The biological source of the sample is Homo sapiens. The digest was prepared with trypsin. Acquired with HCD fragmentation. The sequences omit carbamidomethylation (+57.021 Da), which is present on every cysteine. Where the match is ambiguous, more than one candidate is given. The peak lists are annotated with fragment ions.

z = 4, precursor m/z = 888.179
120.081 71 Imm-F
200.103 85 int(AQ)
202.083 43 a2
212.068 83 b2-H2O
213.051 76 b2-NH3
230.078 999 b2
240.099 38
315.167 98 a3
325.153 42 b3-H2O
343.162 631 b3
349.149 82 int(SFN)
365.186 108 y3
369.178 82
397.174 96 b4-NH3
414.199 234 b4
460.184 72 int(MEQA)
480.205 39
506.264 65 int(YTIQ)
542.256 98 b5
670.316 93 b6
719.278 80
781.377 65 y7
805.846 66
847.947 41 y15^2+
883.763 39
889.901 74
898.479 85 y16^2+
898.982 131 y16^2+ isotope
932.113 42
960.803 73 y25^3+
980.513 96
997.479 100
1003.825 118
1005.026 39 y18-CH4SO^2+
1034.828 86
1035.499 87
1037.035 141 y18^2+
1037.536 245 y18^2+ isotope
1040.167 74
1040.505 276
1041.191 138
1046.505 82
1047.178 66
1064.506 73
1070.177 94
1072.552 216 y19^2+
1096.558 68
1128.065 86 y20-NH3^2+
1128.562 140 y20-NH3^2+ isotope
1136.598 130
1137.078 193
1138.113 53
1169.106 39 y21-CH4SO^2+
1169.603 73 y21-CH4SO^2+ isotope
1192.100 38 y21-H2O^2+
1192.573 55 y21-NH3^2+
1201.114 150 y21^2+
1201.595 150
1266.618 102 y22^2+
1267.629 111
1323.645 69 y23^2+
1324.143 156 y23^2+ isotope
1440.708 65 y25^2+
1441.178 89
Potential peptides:
- DNLAQQSFNMEQANYTIQSLKDTKTTVDAM(+15.99)K (0.99)
Bond coverage: 14 of 30
Protein match: Charged multivesicular body protein 5 (CHMP5, Q9NZZ3)
Organism: Homo sapiens
Neutral mass: 3548.687 Da